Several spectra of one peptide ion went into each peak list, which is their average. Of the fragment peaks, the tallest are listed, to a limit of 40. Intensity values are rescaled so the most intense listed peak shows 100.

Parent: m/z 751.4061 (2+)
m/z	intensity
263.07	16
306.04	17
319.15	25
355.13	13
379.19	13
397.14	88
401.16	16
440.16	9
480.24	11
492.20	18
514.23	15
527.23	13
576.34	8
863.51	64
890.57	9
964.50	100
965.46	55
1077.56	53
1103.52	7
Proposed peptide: FGGYLTFGILNATK 90%
Modifications: none; Intensity explained: 70%; Bonds covered: 4 of 13
Matched peaks: 319.15 (y3), 397.14 (a4), 863.51 (y8), 964.50 (y9), 965.46 (y9 isotope), 1077.56 (y10)

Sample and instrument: The material is from Zea mays. The experiment used HCD for fragmentation. The fragment scans are low resolution (about ±0.5 m/z).